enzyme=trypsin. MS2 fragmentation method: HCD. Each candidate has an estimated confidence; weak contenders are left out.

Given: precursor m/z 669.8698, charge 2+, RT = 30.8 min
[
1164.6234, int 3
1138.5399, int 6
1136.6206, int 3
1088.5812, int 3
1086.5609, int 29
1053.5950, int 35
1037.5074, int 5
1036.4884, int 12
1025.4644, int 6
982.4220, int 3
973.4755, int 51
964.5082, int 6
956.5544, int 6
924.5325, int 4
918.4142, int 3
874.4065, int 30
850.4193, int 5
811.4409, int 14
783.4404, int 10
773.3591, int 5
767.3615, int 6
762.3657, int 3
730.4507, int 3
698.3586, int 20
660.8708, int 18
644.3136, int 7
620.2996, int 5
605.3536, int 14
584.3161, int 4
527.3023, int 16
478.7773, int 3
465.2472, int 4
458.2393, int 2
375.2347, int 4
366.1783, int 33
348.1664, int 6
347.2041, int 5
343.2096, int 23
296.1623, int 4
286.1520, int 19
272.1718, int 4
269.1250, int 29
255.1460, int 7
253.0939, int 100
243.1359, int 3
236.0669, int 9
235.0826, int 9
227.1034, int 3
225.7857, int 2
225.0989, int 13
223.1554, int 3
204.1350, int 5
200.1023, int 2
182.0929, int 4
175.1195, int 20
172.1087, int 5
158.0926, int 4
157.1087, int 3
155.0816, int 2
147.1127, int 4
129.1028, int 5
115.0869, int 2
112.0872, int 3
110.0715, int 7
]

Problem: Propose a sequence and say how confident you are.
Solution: ERPPELLETVR
ID confidence: firm, 99%

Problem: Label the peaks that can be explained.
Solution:
175.1195 → y1
375.2347 → y3
730.4507 → y6
956.5544 → y8
478.7773 → y8++
1053.5950 → y9
527.3023 → y9++
605.3536 → y10++
286.1520 → b2
964.5082 → b8
1164.6234 → b10
157.1087 → y1-H2O
158.0926 → y1-NH3
269.1250 → b2-NH3
366.1783 → b3-NH3
660.8708 → precursor-H2O++
112.0872 → immonium R-NH3
Apparently also in the isolation window: RIENANILVANTAM[Oxidation]DTDK, 3+, precursor 669.00. Ions: y1 147.1127, b5 584.3161, b6 698.3586, b7 811.4409, b8 924.5325, y9 982.4220